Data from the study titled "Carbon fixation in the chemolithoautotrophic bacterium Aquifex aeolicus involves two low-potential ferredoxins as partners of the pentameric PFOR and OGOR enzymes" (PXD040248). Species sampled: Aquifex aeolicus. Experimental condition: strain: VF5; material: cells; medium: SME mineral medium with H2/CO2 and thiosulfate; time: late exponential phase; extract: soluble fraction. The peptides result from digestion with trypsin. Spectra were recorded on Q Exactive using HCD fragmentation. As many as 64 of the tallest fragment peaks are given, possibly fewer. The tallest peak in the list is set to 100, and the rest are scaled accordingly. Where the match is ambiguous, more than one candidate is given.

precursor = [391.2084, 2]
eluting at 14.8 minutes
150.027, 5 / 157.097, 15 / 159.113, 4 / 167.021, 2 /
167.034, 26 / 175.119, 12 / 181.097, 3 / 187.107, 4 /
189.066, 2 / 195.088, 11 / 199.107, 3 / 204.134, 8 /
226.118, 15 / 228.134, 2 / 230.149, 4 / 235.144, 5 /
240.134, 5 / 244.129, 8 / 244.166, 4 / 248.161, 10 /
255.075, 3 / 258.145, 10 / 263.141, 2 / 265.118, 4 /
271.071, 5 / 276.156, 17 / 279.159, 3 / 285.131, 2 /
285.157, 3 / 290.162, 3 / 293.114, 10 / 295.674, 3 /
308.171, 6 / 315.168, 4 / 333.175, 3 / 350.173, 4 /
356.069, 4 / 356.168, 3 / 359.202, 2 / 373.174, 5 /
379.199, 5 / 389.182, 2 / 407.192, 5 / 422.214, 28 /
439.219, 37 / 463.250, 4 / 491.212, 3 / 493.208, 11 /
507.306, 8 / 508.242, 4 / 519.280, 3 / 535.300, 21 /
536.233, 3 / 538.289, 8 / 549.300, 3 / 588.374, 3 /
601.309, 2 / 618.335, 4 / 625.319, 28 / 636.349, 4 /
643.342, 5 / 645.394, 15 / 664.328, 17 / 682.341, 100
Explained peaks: b2 157.097, internal-SV-28 159.113, internal-SV 187.107, b3-18 226.118, internal-VY-28 235.144, b3 244.129, y2-18 258.145, internal-VY 263.141, internal-YE-28 265.118, y2 276.156, internal-YE 293.114, internal-SVY 350.173, internal-GSVY 407.192, y3 439.219, y4 538.289, y5 625.319, y6-18 664.328, y6 682.341
Proposed peptide: VGSVYEK
Certainty: confident
Modifications: none | Explained intensity: 52% | Bonds covered: 5 of 6 | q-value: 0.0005 | Protein match: Processing protease (mpp, O67308) | Observed mass: 780.402 Da
Likely co-fragmented peptide: HGINLTK, charge 2, m/z 391.73; its peaks: b2 195.088, y2 248.161, b3 308.171, b4 422.214, b5 535.300, y5 588.374, b6 636.349, y6 645.394